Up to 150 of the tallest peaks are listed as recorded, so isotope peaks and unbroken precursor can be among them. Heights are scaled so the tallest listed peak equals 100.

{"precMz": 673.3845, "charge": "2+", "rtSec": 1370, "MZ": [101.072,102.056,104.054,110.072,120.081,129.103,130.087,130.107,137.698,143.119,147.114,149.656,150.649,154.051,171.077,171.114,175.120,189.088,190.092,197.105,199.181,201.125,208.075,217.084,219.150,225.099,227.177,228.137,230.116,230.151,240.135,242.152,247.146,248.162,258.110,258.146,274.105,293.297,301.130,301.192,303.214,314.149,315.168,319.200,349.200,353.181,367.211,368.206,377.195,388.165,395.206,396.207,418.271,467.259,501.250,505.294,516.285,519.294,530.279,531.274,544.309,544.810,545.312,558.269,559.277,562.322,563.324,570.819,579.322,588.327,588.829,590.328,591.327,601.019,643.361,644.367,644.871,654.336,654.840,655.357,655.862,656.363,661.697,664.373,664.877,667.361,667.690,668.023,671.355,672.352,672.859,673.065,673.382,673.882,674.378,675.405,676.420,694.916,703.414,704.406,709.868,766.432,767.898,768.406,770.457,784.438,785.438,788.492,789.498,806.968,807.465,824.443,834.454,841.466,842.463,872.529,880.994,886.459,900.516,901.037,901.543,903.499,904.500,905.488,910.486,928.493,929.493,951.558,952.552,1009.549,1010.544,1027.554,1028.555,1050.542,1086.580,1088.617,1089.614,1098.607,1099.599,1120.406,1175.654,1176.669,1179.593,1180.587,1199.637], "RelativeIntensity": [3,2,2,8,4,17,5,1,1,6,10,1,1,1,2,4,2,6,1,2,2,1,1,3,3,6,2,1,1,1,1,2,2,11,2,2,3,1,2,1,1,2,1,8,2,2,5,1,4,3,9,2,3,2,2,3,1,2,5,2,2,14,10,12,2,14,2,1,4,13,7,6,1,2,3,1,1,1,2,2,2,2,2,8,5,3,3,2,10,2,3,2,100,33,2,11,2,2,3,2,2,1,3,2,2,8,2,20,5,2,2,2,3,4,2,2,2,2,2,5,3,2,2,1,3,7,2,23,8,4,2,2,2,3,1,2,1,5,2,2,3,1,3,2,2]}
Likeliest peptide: GLSHYLIGSVATK - confident
PTMs: none; Monoisotopic mass: 1344.7402 Da; Precursor error: +10.6 ppm; Cleavages seen: 12 of 12; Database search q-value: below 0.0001; Neutral mass: 1344.754 Da
Labelled peaks: 673.382 = p²⁺, 673.882 = p²⁺ iso1, 951.558 = y9, 788.492 = y8, 129.103 = y1-H2O, 544.810 = y10²⁺, 562.322 = y6, 588.327 = y11²⁺, 558.269 = b5, 675.405 = y7, 248.162 = y2, 147.114 = y1, 545.312 = y10²⁺ iso1, 671.355 = b6, 395.206 = b4, 110.072 = imm H, 784.438 = b7, 664.373 = p-H2O²⁺, 319.200 = y3, 588.829 = y11²⁺ iso1, 928.493 = b9, 143.119 = a2, 225.099 = internal SH, 367.211 = a4, 1098.607 = b11, 664.877 = p-H2O²⁺ iso1, 130.087 = y1-NH3, 789.498 = y8 iso1, 579.322 = y11-H2O²⁺, 841.466 = b8, 1009.549 = b10-H2O, 171.114 = b2, 377.195 = b4-H2O, 643.361 = a6, 910.486 = b9-H2O, 388.165 = internal SHY, 505.294 = y5, 1175.654 = y11, 418.271 = y4, 1088.617 = y10, 674.378 = p²⁺ iso2, 563.324 = y6 iso1, 1027.554 = b10, 227.177 = internal LI, 544.309 = y6-H2O, 559.277 = b5 iso1, 197.105 = internal SH-CO, 785.438 = b7 iso1, 1010.544 = b10-H2O iso1, 842.463 = b8 iso1, 396.207 = b4 iso1, 501.250 = internal LSHY, 199.181 = internal LI-CO, 1199.637 = b12, 929.493 = b9 iso1, 258.146 = b3, 301.130 = internal HY, 1028.555 = b10 iso1, 1089.614 = y10 iso1, 766.432 = b7-H2O, 644.871 = y12²⁺, 315.168 = internal GSVA, 644.367 = a6 iso1, 201.125 = internal LS, 130.107 = y1-H2O iso1, 230.151 = a3, 301.192 = y3-H2O, 240.135 = b3-H2O
Likely also present: QELIVQKESEMLASEKR [z=3] - 175.120 = y1, 258.110 = b2, 303.214 = y2, 519.294 = y4, 590.328 = y5, 703.414 = y6, 834.454 = y7

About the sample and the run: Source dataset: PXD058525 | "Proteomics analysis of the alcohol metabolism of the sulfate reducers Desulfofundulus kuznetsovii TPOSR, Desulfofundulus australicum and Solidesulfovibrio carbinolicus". The digest was prepared with trypsin. Instrument: Orbitrap Exploris 480, HCD.